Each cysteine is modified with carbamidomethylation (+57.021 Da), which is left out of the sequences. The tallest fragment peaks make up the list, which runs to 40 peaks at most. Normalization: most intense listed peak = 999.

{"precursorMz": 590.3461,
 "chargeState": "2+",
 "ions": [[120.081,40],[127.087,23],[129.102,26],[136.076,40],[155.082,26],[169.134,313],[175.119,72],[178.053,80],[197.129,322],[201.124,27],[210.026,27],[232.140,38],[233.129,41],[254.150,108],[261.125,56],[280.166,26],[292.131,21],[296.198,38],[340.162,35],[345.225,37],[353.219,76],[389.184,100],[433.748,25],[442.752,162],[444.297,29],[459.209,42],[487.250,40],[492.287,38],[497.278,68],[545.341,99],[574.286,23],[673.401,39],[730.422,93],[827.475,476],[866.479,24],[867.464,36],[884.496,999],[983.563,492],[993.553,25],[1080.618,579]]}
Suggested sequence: VPVGPGQTVIGR (99%)
Modifications: none
Formula: C52H90N16O15
Calculated monoisotopic mass: 1178.6772 Da
Precursor error: +0.4 ppm
Cleavages seen: 11 of 11
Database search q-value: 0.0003
From protein: Aprataxin and PNK-like factor (Aplf, Q9D842)
Protein positions: 16-27
Species: Mus musculus
Neutral mass: 1178.678 Da
Order not fixed by the main ion series: none
Identified fragments:
  127.087 GP-CO internal
  155.082 GP internal
  169.134 a2
  175.119 y1
  197.129 b2
  201.124 TV internal
  232.140 y2
  254.150 PVG internal
  296.198 b3
  340.162 GPGQ internal
  345.225 y3
  353.219 b4
  433.748 y9-H2O^2
  442.752 y9^2
  444.297 y4
  492.287 y10^2
  545.341 y5
  673.401 y6
  730.422 y7
  827.475 y8
  866.479 y9-H2O
  867.464 y9-NH3
  884.496 y9
  983.563 y10
  1080.618 y11

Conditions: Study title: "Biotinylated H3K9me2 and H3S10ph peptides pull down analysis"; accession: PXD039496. Sample origin: Mus musculus. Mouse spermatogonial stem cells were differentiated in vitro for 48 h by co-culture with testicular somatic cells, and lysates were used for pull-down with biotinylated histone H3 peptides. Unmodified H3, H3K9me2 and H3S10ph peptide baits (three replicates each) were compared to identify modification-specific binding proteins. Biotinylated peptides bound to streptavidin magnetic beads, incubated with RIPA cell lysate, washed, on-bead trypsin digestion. Experimental condition: strain: EGFP-SSC cell line; material: spermatogonial stem cell lysate; time: 48 h differentiation co-culture; extract: biotin-streptavidin peptide pull-down, on-bead digest. The proteins had been digested by trypsin. The data come from Orbitrap Fusion Lumos. Where isotope peaks gave a fragment's charge, it was converted to its singly charged m/z.